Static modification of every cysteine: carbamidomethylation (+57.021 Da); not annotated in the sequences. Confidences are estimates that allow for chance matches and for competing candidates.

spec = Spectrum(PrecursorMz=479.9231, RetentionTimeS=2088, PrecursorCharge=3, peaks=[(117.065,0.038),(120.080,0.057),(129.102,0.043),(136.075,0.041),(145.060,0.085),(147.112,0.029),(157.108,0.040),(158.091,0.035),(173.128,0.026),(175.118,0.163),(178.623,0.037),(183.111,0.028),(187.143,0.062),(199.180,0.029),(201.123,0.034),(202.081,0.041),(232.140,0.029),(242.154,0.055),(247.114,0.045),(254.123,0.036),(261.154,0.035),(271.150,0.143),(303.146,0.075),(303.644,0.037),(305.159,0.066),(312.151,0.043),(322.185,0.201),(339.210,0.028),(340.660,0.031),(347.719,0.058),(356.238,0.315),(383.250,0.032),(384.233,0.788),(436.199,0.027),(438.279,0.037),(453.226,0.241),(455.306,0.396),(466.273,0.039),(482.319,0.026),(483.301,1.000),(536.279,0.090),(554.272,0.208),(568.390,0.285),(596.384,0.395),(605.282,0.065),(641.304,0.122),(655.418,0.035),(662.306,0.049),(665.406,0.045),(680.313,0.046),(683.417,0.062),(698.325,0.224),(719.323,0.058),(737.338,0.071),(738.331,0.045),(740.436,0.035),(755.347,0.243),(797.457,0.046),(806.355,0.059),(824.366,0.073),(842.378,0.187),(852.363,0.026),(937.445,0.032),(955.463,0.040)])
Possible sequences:
1) (ac)-KNVVLSGGSTMFR [probable]
PTMs: acetylation on the N-terminus
Molecular formula: C62H104N18O19S
Precursor mass error: +2.0 ppm
Explained intensity: 34%
Source protein: Actin-related protein 3B (ACTR3B, Q9P1U1)
Protein positions: 317-329
Taxon: Homo sapiens
Residues the ladder does not order: K1-V4
Assignments:
ion	m/z
internal SG-CO	117.065
imm F	120.080
internal SG	145.060
y(1)-H2O	157.108
y(1)-NH3	158.091
internal LS-CO	173.128
y(1)	175.118
internal LS-H2O	183.111
internal LS	201.123
internal SGG	202.081
y(2)-NH3	305.159
y(5)-H2O 2+	312.151
y(2)	322.185
y(6)-H2O 2+	340.660
y(3)-NH3	436.199
y(3)	453.226
y(4)	554.272
y(5)	641.304
y(6)-H2O	680.313
y(6)	698.325
y(7)-H2O	737.338
y(7)	755.347
y(8)-H2O	824.366
y(8)	842.378
y(9)-H2O	937.445
y(9)	955.463

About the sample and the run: organism=Homo sapiens. Fragmented by HCD.